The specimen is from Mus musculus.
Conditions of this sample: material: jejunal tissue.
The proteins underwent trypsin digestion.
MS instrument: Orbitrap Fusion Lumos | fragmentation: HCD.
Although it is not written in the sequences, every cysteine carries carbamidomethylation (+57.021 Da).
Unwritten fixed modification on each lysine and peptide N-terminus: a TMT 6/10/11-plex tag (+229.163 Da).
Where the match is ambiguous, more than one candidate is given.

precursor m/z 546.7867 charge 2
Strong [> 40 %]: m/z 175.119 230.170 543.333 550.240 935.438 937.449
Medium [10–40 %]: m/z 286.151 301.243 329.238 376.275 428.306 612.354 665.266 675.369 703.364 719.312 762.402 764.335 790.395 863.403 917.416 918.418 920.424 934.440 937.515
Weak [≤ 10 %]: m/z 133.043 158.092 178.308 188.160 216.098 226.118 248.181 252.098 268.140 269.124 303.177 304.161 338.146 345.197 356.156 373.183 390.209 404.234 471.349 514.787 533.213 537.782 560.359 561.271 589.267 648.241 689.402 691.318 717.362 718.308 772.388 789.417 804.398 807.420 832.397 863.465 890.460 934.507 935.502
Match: VVDCSQR - confident, 99%
Modified residues: only the fixed ones; Calculated monoisotopic mass: 1091.5596 Da; Cleavages seen: 6 of 6; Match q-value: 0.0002; Observed mass: 1091.559 Da; Cleavage: one end was not made by the enzyme; Order not fixed by the main ion series: none
Annotation: [(133.04, "imm(C(cam))"), (158.09, "y1-NH3+"), (175.12, "y1+"), (216.10, "internal SQ"), (230.17, "whole tag"), (286.15, "y2-NH3+"), (301.24, "a1+"), (303.18, "y2+"), (329.24, "b1+"), (373.18, "y3-NH3+"), (390.21, "y3+"), (428.31, "b2+"), (533.21, "y4-NH3+"), (537.78, "parent-H2O++"), (543.33, "b3+"), (550.24, "y4+"), (648.24, "y5-NH3+"), (665.27, "y5+"), (675.37, "a4+"), (703.36, "b4+"), (762.40, "a5+"), (764.34, "y6+"), (772.39, "b5-H2O+"), (790.40, "b5+")]